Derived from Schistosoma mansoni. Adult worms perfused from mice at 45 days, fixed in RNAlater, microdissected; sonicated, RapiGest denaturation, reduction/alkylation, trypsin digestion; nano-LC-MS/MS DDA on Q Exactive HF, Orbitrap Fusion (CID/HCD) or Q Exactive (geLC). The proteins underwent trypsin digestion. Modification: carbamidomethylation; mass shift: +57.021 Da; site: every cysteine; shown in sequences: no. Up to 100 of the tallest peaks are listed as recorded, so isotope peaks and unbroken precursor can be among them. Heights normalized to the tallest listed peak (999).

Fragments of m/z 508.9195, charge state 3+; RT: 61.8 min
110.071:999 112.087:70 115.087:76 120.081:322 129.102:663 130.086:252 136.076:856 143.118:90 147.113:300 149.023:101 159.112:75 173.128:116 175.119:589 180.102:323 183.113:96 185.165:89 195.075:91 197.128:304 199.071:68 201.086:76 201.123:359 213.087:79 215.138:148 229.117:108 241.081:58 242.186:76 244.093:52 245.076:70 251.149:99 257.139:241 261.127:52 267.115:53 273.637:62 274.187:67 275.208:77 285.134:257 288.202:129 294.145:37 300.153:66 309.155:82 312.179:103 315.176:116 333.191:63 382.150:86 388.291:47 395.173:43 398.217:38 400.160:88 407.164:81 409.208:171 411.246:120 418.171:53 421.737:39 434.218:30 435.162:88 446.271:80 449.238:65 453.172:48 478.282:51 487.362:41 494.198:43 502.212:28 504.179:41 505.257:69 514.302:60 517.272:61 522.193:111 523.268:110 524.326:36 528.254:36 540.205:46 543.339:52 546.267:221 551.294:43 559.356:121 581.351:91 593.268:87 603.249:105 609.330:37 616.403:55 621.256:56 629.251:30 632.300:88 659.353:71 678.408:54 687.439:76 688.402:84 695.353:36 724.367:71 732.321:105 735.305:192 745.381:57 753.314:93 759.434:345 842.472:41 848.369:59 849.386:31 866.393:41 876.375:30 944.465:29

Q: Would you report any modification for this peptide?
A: No, there is none to report.

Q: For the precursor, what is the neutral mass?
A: Taking the proton mass 1.00728 off the m/z and then multiplying by 3 gives 1523.737 Da.

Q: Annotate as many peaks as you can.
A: 147.113: y1 | 409.208: y3 | 546.267: y4 | 273.637: y4 2+ | 659.353: y5 | 245.076: b2 | 453.172: b4 | 540.205: b5 | 753.314: b7 | 866.393: b8 | 129.102: y1-H2O | 130.086: y1-NH3 | 528.254: y4-H2O | 435.162: b4-H2O | 522.193: b5-H2O | 621.256: b6-H2O | 735.305: b7-H2O | 398.217: internal IHF | 400.160: internal HFD | 110.071: imm H | 120.081: imm F

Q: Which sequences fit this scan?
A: EDAHSVNLIHFDK (99%)

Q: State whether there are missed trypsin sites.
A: None.